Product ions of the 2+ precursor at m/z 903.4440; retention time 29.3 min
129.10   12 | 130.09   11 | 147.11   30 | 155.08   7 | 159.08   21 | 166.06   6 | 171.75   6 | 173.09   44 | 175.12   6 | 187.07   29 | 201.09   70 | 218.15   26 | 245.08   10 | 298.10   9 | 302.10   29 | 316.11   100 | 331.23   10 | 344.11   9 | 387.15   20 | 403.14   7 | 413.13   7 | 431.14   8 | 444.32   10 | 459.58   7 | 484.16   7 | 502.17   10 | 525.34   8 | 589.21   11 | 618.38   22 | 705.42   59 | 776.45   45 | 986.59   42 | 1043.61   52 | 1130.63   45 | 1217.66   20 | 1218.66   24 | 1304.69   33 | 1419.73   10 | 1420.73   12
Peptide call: AEDADSSSGPLASSSLLAK
Chance of being right: 0.99
Also possible: none close
Modified residues: none
Formula: C74H124N20O32
Monoisotopic mass: 1804.8691 Da
Error: +2.4 ppm
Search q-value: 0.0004
Source protein: DNA excision repair protein ERCC-6 (ERCC6, Q03468)
Position in protein: 1374-1392
Residues whose order the peaks leave open: A1-E2, P10-L11
Peak labels: 129.10 = y1-18, 130.09 = y1-17, 147.11 = y1, 155.08 = GP internal, 159.08 = AS internal, 173.09 = a2, 187.07 = DA internal, 201.09 = b2, 218.15 = y2, 245.08 = ED internal, 298.10 = b3-18, 302.10 = DAD internal, 316.11 = b3, 331.23 = y3, 387.15 = b4, 431.14 = EDAD internal, 444.32 = y4, 484.16 = b5-18, 502.17 = b5, 589.21 = b6, 618.38 = y6, 705.42 = y7, 776.45 = y8, 986.59 = y10, 1043.61 = y11, 1130.63 = y12, 1217.66 = y13, 1218.66 = y13 iso1, 1304.69 = y14, 1419.73 = y15, 1420.73 = y15 iso1

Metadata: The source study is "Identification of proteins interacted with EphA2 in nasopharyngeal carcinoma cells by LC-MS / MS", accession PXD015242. Source organism: Homo sapiens. Sample conditions: strain: 5-8F nasopharyngeal carcinoma cell line; material: cell lysate; health: nasopharyngeal carcinoma; extract: anti-EphA2 co-immunoprecipitate, SDS-PAGE in-gel tryptic digest. The protease here was trypsin. Tandem mass spectra were obtained on Q Exactive by means of HCD fragmentation.